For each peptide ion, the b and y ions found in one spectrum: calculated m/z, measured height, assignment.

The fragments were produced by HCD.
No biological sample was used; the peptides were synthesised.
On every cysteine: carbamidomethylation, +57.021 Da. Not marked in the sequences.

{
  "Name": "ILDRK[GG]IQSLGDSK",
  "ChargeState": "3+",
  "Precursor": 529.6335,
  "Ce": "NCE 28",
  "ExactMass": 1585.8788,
  "peak_list": [[147.1128, 60, "y1"], [227.1754, 140, "b2"], [234.1448, 460, "y2"], [367.6876, 40, "y7(2+)"], [370.7243, 40, "b5(2+)"], [406.1932, 120, "y4"], [427.2664, 140, "b6(2+)"], [491.2956, 100, "b7(2+)"], [519.2773, 80, "y5"], [534.8116, 60, "b8(2+)"], [591.3537, 50, "b9(2+)"], [606.3093, 340, "y6"], [623.3491, 80, "y10(2+)"], [677.3779, 180, "b11(2+)"], [680.8626, 999, "y11(2+)"], [734.3679, 230, "y7"], [737.4046, 829, "y12(2+)"], [740.4413, 90, "b5"], [847.4520, 30, "y8"], [853.5254, 90, "b6"], [981.5840, 30, "b7"]]
}

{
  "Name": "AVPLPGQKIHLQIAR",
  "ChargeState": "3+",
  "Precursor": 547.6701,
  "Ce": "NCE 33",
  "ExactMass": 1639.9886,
  "peak_list": [[171.1128, 40, "b2"], [175.1190, 40, "y1"], [246.1561, 20, "y2"], [268.1656, 20, "b3"], [359.2401, 20, "y3"], [369.2245, 20, "y6(2+)"], [487.2987, 30, "y4"], [489.8140, 20, "y8(2+)"], [553.8433, 20, "y9(2+)"], [582.3540, 100, "y10(2+)"], [600.3828, 50, "y5"], [630.8804, 999, "y11(2+)"], [687.4224, 60, "y12(2+)"], [735.9488, 80, "y13(2+)"], [737.4417, 170, "y6"], [850.5258, 100, "y7"], [978.6207, 50, "y8"], [1163.7008, 20, "y10"], [1260.7535, 30, "y11"]]
}

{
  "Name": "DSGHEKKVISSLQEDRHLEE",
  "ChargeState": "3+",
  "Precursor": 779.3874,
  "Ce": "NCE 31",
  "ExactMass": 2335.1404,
  "peak_list": [[148.0604, 231, "y1"], [203.0663, 77, "b2"], [277.1030, 384, "y2"], [342.1772, 154, "y5(2+)"], [390.1871, 154, "y3"], [391.6932, 154, "b7(2+)"], [397.1466, 691, "b4"], [441.2274, 384, "b8(2+)"], [464.2120, 77, "y7(2+)"], [497.7694, 768, "b9(2+)"], [526.1892, 691, "b5"], [528.2413, 307, "y8(2+)"], [541.2855, 461, "b10(2+)"], [584.8015, 691, "b11(2+)"], [628.2993, 154, "y10(2+)"], [641.3435, 845, "b12(2+)"], [654.2842, 307, "b6"], [671.8153, 231, "y11(2+)"], [683.3471, 538, "y5"], [705.3728, 538, "b13(2+)"], [728.3574, 231, "y12(2+)"], [769.8941, 231, "b14(2+)"], [777.8915, 154, "y13(2+)"], [782.3792, 307, "b7"], [798.3741, 538, "y6"], [827.4076, 231, "b15(2+)"], [841.9390, 307, "y14(2+)"], [881.4476, 307, "b8"], [905.4581, 384, "b16(2+)"], [905.9865, 615, "y15(2+)"], [927.4166, 922, "y7"], [970.5078, 231, "y16(2+)"], [973.9875, 845, "b17(2+)"], [994.5316, 231, "b9"], [1030.5297, 384, "b18(2+)"], [1055.4752, 999, "y8"], [1168.5593, 307, "y9"], [1255.5913, 307, "y10"], [1342.6233, 461, "y11"], [1455.7074, 77, "y12"]]
}

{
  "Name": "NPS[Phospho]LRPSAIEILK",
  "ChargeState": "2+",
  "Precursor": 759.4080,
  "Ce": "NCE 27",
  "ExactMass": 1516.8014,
  "peak_list": [[147.1128, 180, "y1"], [260.1969, 240, "y2"], [373.2809, 110, "y3"], [513.8190, 40, "y9(2+)"], [570.3610, 250, "y10(2+)"], [573.2712, 220, "b10(2+)"], [629.8132, 90, "b11(2+)"], [648.2865, 80, "b5"], [653.8602, 999, "y11(2+)"], [870.5295, 150, "y8"], [1139.7147, 130, "y10"], [1145.5350, 80, "b10"], [1258.6191, 90, "b11"], [1371.7032, 60, "b12"]]
}

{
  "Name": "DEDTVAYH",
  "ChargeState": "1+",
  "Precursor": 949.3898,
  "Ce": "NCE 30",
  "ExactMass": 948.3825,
  "peak_list": [[156.0768, 999, "y1"], [245.0768, 130, "b2"], [319.1401, 949, "y2"], [360.1038, 140, "b3"], [390.1772, 689, "y3"], [461.1514, 430, "b4"], [489.2456, 180, "y4"], [560.2198, 200, "b5"], [631.2570, 390, "b6"]]
}

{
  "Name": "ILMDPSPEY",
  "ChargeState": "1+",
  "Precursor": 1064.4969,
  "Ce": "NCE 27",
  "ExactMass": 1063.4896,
  "peak_list": [[227.1754, 160, "b2"], [311.1237, 20, "y2"], [358.2159, 20, "b3"], [408.1765, 999, "y3"], [473.2428, 210, "b4"], [495.2086, 120, "y4"], [570.2956, 50, "b5"], [592.2613, 629, "y5"], [657.3276, 200, "b6"], [707.2883, 130, "y6"], [838.3287, 40, "y7"], [883.4230, 50, "b8"], [951.4128, 10, "y8"]]
}

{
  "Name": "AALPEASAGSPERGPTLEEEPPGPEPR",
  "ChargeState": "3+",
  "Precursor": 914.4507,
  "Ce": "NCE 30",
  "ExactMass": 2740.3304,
  "peak_list": [[143.0815, 96, "b2"], [256.1656, 123, "b3"], [272.1717, 274, "y2"], [326.6743, 41, "y6(2+)"], [353.2183, 27, "b4"], [375.2007, 342, "y7(2+)"], [482.2609, 27, "b5"], [498.2671, 41, "y4"], [553.2980, 55, "b6"], [555.2885, 27, "y5"], [640.3301, 27, "b7"], [652.3413, 123, "y6"], [675.8304, 27, "y12(2+)"], [711.3672, 27, "b8"], [749.3940, 739, "y7"], [830.9181, 68, "y15(2+)"], [855.4207, 27, "b10"], [878.4366, 96, "y8"], [943.9658, 329, "y17(2+)"], [987.4818, 150, "y18(2+)"], [1007.4792, 123, "y9"], [1015.9926, 712, "y19(2+)"], [1051.5111, 370, "y20(2+)"], [1095.0271, 630, "y21(2+)"], [1122.5426, 27, "b23(2+)"], [1130.5457, 616, "y22(2+)"], [1136.5219, 68, "y10"], [1195.0669, 260, "y23(2+)"], [1235.5902, 68, "b25(2+)"], [1243.5934, 999, "y24(2+)"], [1249.6060, 27, "y11"]]
}

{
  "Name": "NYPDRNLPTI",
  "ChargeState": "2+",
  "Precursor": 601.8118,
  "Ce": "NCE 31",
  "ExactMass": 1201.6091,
  "peak_list": [[132.1019, 50, "y1"], [233.1496, 50, "y2"], [278.1135, 80, "b2"], [330.2024, 190, "y3"], [463.2587, 110, "y8(2+)"], [646.2944, 10, "b5"], [713.4304, 50, "y6"], [760.3373, 70, "b6"], [828.4574, 40, "y7"], [873.4213, 180, "b7"], [925.5101, 999, "y8"], [1071.5217, 20, "b9"]]
}

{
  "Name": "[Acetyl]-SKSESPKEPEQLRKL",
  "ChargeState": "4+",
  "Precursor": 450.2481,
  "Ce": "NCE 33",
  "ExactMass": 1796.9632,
  "peak_list": [[132.1019, 160, "y1"], [208.6526, 20, "y3(2+)"], [258.1448, 200, "b2"], [260.1969, 130, "y2"], [265.1947, 50, "y4(2+)"], [295.1835, 120, "y7(3+)"], [329.2239, 130, "y5(2+)"], [345.1768, 180, "b3"], [393.7032, 100, "b7(2+)"], [413.2469, 230, "y10(3+)"], [416.2980, 569, "y3"], [442.2716, 999, "y7(2+)"], [458.2245, 440, "b8(2+)"], [474.2195, 240, "b4"], [506.7509, 200, "b9(2+)"], [514.2825, 350, "y13(3+)"], [529.3820, 829, "y4"], [556.2968, 60, "b14(3+)"], [556.9808, 120, "y14(3+)"], [561.2515, 220, "b5"], [570.8404, 230, "y9(2+)"], [571.2722, 100, "b10(2+)"], [619.3668, 470, "y10(2+)"], [657.4406, 659, "y5"], [658.3043, 290, "b6"], [662.8828, 460, "y11(2+)"], [727.4041, 60, "y12(2+)"], [770.9201, 110, "y13(2+)"], [883.5359, 849, "y7"], [915.4418, 60, "b8"], [1012.5786, 180, "y8"], [1140.6736, 30, "y9"]]
}

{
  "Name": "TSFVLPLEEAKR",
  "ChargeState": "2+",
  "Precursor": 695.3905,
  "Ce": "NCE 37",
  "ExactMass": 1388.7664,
  "peak_list": [[175.1190, 120, "y1"], [189.0870, 60, "b2"], [303.2139, 10, "y2"], [336.1554, 230, "b3"], [374.2510, 60, "y3"], [421.7402, 100, "y7(2+)"], [435.2238, 80, "b4"], [478.2822, 20, "y8(2+)"], [503.2936, 90, "y4"], [632.3362, 60, "y5"], [745.4203, 60, "y6"], [842.4730, 999, "y7"], [955.5571, 290, "y8"], [1054.6255, 110, "y9"], [1201.6940, 40, "y10"]]
}

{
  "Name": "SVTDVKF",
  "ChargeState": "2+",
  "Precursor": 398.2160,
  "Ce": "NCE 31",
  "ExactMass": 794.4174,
  "peak_list": [[166.0863, 290, "y1"], [187.1077, 240, "b2"], [294.1812, 999, "y2"], [393.2496, 380, "y3"], [403.1823, 120, "b4"], [508.2766, 529, "y4"]]
}